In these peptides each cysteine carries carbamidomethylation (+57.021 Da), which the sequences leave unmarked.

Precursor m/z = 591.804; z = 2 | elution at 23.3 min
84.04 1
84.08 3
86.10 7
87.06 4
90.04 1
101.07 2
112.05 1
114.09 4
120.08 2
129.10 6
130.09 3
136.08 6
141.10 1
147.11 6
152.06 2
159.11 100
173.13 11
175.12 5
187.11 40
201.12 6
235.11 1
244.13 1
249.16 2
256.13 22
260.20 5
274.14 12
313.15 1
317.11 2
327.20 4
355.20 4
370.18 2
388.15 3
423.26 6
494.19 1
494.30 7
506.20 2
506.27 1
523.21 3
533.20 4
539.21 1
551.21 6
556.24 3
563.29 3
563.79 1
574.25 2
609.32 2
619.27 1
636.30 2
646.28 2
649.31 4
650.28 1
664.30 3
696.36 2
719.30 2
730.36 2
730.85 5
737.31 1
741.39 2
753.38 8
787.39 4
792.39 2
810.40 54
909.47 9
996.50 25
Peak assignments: y1 at 147.11; y2 at 260.20; y3 at 423.26; y4 at 494.30; y5 at 609.32; y6 at 696.36; y7 at 753.38; y8 at 810.40; y9 at 909.47; y10 at 996.50; b2 at 187.11; b3 at 274.14; y1-H2O at 129.10; y1-NH3 at 130.09; y8-H2O at 792.39; b3-H2O at 256.13; b4-H2O at 355.20; a2 at 159.11; int. AY at 235.11; int. SVG at 244.13; int. GGSD at 317.11; imm K-NH3 at 84.08; imm L/I at 86.10; imm Y at 136.08
Peptide call: SVSVGGSDAYIK
Confidence: almost certain, 99%
Other possibilities: -
PTMs: none; Molecular formula: C51H83N13O19; Cleavages seen: 10 of 11; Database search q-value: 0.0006; Protein match: Pentraxin family member (CRP, A0A452R8V7); Location: 91-102; Precursor neutral mass: 1181.593 Da; Specificity: one end was not made by the enzyme; Residues whose order the peaks leave open: S1-V2

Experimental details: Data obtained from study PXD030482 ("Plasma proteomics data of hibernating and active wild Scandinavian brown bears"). Material from Ursus arctos arctos was analysed. Cleaved with trypsin. Setup: Q Exactive HF, HCD.